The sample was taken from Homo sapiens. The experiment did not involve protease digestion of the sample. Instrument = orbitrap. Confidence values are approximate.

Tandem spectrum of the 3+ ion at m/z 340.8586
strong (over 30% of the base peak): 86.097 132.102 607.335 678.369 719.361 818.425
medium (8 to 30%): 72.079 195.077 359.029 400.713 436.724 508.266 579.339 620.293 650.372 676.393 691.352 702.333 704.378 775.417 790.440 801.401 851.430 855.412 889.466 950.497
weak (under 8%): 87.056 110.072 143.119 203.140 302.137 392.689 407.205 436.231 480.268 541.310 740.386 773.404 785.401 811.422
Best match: NPHDRVVAL (99%)
PTMs: none
Theoretical neutral mass: 1019.5512 Da
Error: +2.7 ppm
Explained intensity: 54%
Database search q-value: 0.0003
Observed mass: 1019.554 Da
Order taken from the database: N1-R5
Fragment matches: 72.079 immonium V, 86.097 immonium L/I, 87.056 a1+, 110.072 immonium H, 132.102 y1+, 195.077 b2-NH3+, 203.140 y2+, 302.137 b5-NH3++, 400.713 b7-H2O++, 436.231 b8-H2O++, 436.724 b8-NH3++, 508.266 int(HDRV), 620.293 b5+, 702.333 b6-NH3+, 719.361 b6+, 801.401 b7-NH3+, 818.425 b7+, 889.466 b8+